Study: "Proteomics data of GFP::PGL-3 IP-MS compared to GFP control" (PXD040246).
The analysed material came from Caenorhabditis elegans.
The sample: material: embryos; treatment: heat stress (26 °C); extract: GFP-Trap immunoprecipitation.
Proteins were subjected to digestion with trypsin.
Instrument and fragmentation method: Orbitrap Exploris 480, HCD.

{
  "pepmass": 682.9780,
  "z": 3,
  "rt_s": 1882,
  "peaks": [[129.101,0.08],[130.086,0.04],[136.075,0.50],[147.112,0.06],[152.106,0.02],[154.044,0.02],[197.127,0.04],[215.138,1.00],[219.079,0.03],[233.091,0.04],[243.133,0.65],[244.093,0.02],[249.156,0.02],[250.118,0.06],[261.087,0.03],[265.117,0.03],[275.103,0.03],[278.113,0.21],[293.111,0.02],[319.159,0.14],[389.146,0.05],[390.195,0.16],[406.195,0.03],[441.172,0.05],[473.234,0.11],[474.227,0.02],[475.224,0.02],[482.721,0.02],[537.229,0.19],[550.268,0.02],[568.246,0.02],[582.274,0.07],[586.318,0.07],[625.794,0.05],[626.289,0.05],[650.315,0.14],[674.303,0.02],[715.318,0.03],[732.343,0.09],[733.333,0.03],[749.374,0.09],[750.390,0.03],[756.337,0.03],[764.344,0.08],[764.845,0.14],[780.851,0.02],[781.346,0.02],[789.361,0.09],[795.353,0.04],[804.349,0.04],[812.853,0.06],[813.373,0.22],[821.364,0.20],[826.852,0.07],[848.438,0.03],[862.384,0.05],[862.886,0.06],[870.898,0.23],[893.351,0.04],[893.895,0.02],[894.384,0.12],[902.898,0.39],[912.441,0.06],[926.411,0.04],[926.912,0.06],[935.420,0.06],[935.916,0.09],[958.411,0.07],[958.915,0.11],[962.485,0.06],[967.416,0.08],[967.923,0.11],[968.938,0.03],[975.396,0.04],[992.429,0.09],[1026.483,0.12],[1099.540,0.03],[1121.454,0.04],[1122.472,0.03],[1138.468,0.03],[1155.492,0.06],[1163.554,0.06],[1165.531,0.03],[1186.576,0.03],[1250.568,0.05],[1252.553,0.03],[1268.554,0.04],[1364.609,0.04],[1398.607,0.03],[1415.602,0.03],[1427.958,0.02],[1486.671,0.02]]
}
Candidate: LEYNYNSHNVYIM(+15.99)AD(+57.02)K 0.90
Mods: oxidation on M13 and carbamidomethylation on D15; Theoretical neutral mass: 2045.9153 Da; Mass error: -1.5 ppm; Cleavages seen: 15 of 15; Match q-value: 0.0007; From protein: Green fluorescent protein (GFP, P42212); Protein's organism: Aequorea victoria
Identified fragments:
- 215.138: a2
- 243.133: b2
- 136.075: imm. Y
- 902.898: y14^2
- 870.898: y14-64^2
- 813.373: y6
- 278.113: YN internal
- 821.364: y13^2
- 537.229: y4
- 390.195: y3
- 319.159: y2
- 650.315: y5
- 764.845: y12^2 isotope
- 894.384: y14-17^2
- 1026.483: y8
- 473.234: y4-64
- 967.923: y15^2 isotope
- 958.915: y15-17^2
- 732.343: y12-64^2
- 749.374: y6-64
- 935.916: y15-64^2 isotope
- 789.361: y13-64^2
- 129.101: y1-18
- 967.416: y15^2
- 764.344: y12^2
- 958.411: y15-18^2
- 586.318: y5-64
- 582.274: y9^2
- 812.853: y13-17^2
- 935.420: y15-64^2
- 962.485: y8-64
- 147.112: y1
- 912.441: y7
- 1163.554: y9
- 250.118: YN-28 internal
- 441.172: YNY internal
- 1250.568: y10
- 625.794: y10^2
- 130.086: y1-17
- 1364.609: y11
- 795.353: y6-18
- 1186.576: y10-64
- 275.103: EY-18 internal
- 265.117: EY-28 internal
- 406.195: b3
- 219.079: M(+15.99)A internal
- 1099.540: y9-64
- 293.111: EY internal
- 893.895: y14-18^2
- 674.303: y11-17^2
- 568.246: b9^2
- 244.093: AD(+57.02) internal